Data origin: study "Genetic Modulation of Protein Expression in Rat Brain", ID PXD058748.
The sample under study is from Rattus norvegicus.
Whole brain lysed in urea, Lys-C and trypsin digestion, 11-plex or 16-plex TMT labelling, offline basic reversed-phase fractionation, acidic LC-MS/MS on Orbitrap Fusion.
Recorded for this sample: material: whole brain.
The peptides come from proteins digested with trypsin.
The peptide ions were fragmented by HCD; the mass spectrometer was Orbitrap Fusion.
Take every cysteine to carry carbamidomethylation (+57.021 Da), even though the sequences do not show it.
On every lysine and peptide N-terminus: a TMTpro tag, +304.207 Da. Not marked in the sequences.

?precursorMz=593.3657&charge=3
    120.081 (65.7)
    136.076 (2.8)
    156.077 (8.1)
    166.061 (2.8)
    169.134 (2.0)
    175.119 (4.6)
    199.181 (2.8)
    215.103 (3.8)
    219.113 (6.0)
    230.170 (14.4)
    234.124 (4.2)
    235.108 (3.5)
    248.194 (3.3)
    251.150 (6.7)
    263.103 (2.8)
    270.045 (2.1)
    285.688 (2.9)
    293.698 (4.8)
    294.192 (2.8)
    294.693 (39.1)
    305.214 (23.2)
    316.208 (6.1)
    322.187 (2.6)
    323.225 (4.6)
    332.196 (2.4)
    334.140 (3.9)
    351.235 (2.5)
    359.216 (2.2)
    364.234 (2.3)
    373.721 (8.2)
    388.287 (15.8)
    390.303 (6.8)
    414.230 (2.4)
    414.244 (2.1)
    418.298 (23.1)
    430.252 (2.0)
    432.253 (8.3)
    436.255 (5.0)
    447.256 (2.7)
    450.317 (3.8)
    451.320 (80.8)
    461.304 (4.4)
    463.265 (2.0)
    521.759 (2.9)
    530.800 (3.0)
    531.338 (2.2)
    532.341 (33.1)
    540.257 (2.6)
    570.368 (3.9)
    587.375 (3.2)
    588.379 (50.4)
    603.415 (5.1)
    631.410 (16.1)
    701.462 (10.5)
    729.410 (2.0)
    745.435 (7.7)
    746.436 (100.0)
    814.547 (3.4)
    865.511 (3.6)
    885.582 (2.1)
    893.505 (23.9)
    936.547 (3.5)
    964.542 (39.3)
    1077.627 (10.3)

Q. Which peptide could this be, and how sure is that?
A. LNVDFALIHK
Estimated confidence: 99%

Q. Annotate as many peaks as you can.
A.
| m/z | ion |
|---|---|
| 451.32 | y1 |
| 588.38 | y2 |
| 294.69 | y2++ |
| 701.46 | y3 |
| 351.24 | y3++ |
| 814.55 | y4 |
| 885.58 | y5 |
| 418.30 | b1 |
| 532.34 | b2 |
| 631.41 | b3 |
| 746.44 | b4 |
| 893.51 | b5 |
| 964.54 | b6 |
| 1077.63 | b7 |
| 570.37 | y2-H2O |
| 729.41 | b4-NH3 |
| 390.30 | a1 |
| 603.42 | a3 |
| 865.51 | a5 |
| 936.55 | a6 |
| 215.10 | int. VD |
| 219.11 | int. FA |
| 235.11 | int. DF-CO |
| 251.15 | int. IH |
| 263.10 | int. DF |
| 332.20 | int. FAL |
| 334.14 | int. DFA |
| 364.23 | int. LIH |
| 120.08 | immonium F |
| 305.21 | intact tag |

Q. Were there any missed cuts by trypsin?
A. Zero missed sites.

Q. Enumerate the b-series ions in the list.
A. b1, b2, b3, b4, b5, b6 and b7.

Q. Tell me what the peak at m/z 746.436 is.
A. m/z 746.436 represents b4, namely the first 4 residues (LNVD), charge 1+.